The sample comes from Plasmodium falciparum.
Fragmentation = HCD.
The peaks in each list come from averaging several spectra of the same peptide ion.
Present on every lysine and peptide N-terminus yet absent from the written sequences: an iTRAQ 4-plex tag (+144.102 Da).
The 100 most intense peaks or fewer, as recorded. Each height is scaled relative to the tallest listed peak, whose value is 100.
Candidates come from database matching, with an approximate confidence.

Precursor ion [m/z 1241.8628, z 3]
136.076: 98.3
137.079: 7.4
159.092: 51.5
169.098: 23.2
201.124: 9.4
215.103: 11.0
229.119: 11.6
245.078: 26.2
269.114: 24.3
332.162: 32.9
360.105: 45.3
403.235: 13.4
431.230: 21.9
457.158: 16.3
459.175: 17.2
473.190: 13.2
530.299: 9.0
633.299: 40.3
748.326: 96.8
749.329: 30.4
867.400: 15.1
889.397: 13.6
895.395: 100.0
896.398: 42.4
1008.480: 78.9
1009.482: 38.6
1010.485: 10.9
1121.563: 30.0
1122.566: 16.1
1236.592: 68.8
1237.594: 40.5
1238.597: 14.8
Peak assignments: y2 269.11, b6 633.30, b7 748.33, b8 895.40, b9 1008.48, b10 1121.56, b11 1236.59, a8 867.40, internal-PA 169.10, internal-ID-CO 201.12, internal-VD 215.10, internal-ID 229.12, internal-DE 245.08, internal-PAY 332.16, internal-DED 360.11, internal-PAYV 431.23, internal-PDED 457.16, internal-VDED 459.18, internal-DEDL 473.19, internal-PAYVV 530.30, imm(Y) 136.08, imm(W) 159.09, imm(Y) iso1 137.08, b7 iso1 749.33, b8 iso1 896.40, b9 iso1 1009.48, b9 iso2 1010.49, b10 iso1 1122.57, b11 iso1 1237.59, b11 iso2 1238.60
Interpretation: TGGTGDDFIIDW(ox)PDEDNNDDTPAYVVDEDLYS (confidence 60%)